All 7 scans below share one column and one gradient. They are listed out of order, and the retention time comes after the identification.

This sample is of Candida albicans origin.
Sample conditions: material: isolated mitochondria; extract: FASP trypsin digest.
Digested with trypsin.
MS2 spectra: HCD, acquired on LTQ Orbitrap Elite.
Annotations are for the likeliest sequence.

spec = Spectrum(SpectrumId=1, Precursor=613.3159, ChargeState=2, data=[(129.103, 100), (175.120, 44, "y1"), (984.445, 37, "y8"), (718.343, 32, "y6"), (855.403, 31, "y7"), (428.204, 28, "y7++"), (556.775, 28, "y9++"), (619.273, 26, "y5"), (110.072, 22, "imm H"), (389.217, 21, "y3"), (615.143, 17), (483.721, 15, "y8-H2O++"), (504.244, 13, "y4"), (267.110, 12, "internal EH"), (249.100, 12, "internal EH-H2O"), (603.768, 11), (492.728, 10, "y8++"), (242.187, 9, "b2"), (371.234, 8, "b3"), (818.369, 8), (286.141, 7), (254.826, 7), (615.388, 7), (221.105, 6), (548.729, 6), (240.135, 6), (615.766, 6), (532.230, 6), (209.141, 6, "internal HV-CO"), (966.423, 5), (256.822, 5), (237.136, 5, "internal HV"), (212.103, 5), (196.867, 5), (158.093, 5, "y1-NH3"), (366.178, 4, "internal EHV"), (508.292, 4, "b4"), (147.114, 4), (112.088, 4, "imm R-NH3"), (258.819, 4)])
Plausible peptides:
- IKEHVDDVDR, 0.99
Eluted at 22.1 min

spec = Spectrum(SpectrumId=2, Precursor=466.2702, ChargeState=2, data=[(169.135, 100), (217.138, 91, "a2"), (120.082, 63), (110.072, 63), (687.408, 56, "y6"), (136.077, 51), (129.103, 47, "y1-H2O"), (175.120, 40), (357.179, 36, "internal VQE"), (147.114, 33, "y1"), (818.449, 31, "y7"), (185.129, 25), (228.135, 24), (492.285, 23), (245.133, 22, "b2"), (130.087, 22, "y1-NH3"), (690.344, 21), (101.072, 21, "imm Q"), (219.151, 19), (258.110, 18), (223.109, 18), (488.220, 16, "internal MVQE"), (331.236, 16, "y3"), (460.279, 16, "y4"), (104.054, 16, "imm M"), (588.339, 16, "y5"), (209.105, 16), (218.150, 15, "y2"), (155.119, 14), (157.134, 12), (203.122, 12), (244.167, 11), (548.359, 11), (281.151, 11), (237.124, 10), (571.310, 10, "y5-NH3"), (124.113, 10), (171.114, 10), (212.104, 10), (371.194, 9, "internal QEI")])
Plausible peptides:
- IMVQEIAK, 0.99
Eluted at 48.9 min

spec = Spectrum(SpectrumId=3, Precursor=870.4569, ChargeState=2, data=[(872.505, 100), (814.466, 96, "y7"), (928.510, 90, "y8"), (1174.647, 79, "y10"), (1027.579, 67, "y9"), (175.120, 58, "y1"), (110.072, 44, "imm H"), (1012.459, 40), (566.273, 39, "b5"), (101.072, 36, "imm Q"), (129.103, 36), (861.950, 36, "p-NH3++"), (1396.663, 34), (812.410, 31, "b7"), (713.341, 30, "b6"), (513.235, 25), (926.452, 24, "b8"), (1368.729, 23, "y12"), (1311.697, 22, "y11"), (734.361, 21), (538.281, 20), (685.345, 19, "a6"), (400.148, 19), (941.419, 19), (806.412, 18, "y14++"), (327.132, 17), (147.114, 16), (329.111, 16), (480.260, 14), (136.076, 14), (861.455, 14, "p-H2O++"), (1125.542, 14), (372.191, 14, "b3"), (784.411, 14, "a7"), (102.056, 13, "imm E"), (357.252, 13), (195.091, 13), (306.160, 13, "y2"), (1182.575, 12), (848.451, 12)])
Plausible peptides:
- KNEGHFVNPGQIIMR, 0.99
Eluted at 62.8 min

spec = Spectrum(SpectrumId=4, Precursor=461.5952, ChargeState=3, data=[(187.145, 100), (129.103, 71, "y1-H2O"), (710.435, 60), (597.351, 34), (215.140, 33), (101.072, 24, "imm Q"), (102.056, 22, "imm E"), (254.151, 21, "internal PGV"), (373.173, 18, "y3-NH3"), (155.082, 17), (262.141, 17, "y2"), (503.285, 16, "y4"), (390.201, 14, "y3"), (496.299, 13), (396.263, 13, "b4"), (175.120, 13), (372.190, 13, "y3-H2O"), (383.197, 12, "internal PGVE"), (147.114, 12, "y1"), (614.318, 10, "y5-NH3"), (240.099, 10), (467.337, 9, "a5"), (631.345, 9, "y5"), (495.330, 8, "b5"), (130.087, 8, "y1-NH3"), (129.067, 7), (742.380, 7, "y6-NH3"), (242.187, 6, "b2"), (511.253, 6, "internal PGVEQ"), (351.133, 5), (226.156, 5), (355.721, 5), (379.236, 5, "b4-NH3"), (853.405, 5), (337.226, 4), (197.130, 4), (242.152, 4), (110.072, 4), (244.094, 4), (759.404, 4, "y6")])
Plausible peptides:
- KIPGVEQQIQDK, 0.99
Eluted at 41.5 min

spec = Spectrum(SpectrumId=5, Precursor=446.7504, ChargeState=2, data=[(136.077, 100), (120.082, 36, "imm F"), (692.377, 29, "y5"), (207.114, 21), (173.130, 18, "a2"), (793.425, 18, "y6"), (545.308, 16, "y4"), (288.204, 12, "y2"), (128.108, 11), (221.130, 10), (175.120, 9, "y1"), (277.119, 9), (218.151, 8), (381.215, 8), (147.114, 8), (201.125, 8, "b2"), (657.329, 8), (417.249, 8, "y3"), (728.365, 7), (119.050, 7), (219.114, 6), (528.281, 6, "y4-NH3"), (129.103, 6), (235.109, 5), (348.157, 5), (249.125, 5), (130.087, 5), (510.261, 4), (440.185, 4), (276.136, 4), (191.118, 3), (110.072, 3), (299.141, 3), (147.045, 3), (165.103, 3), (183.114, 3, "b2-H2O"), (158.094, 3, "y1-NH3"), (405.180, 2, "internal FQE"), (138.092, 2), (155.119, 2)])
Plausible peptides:
- VTFQEIR, 0.99
Probably mixed in: YAFEYAK [z=2] - y1 (147.114) | y2 (218.151) | b2 (235.109) | y3 (381.215) | y4 (510.261) | y5 (657.329) | y6 (728.365)
Eluted at 51.3 min

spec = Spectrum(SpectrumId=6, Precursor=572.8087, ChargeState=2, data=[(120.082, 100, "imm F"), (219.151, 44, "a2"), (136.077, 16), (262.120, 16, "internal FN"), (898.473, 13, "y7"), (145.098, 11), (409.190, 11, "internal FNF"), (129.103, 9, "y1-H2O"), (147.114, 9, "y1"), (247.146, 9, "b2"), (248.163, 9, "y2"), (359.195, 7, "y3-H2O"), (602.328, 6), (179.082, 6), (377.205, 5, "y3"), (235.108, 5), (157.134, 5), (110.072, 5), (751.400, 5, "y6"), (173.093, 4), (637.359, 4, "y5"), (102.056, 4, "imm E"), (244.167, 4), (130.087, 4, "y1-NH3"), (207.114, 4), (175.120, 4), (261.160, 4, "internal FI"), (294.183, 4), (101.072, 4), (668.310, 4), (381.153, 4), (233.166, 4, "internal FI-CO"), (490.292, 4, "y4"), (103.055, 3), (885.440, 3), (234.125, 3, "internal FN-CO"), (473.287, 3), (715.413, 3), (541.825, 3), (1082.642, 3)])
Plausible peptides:
- FVFNFIETK, 0.99
Eluted at 119.7 min

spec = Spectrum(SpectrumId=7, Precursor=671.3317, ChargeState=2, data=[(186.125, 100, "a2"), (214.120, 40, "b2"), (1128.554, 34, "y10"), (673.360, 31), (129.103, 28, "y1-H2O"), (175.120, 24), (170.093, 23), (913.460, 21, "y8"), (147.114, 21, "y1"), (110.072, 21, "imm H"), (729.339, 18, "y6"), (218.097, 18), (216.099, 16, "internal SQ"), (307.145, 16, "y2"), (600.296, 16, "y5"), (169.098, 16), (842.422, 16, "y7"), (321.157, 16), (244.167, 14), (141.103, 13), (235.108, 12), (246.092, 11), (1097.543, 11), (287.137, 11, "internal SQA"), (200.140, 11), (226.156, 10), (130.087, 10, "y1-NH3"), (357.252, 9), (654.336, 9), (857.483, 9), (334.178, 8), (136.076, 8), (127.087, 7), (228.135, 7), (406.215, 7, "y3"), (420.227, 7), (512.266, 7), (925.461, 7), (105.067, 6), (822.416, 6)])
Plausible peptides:
- NVSQAIEGHVC[Carbamidomethyl]K, 0.90
Eluted at 39.4 min